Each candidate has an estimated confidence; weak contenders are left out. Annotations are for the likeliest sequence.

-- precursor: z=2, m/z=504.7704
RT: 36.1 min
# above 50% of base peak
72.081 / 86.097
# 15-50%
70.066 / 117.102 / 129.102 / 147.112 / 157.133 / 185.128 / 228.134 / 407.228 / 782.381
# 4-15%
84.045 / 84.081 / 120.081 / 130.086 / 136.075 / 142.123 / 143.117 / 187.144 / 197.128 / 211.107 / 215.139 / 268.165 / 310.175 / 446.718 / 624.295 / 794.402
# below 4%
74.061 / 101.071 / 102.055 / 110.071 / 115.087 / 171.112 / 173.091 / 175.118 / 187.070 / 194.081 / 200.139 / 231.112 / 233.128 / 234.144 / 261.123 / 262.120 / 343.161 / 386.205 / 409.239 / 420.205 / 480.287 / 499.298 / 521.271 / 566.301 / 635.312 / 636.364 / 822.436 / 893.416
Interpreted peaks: 147.112 [y1] | 234.144 [y2] | 420.205 [y4] | 624.295 [y6] | 794.402 [y8] | 215.139 [b2] | 129.102 [y1-18] | 130.086 [y1-17] | 197.128 [b2-18] | 268.165 [b3-18] | 187.144 [a2] | 143.117 [internal AV-28] | 171.112 [internal AV] | 173.091 [internal TA] | 187.070 [internal GE] | 262.120 [internal GFG] | 72.081 [imm V] | 74.061 [imm T] | 84.045 [imm E-18] | 84.081 [imm K-17] | 86.097 [imm L/I] | 102.055 [imm E] | 120.081 [imm F]
Putative peptide: ITAVGFGESK - 98%
Modifications: none | Mass error: -2.5 ppm | Matched intensity: 57% | Bonds covered: 5 of 9 | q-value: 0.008 | Observed mass: 1007.526 Da | Residues the ladder does not order: I1-T2, A3-V4, G5-F6, G7-E8
Another precursor seems to contribute: VQFNNPYK (2+), giving 228.134 [b2] | 310.175 [y2] | 407.228 [y3] | 521.271 [y4] | 635.312 [y5] | 782.381 [y6]

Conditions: Enzymatic digestion was performed using trypsin. Acquired on Q Exactive.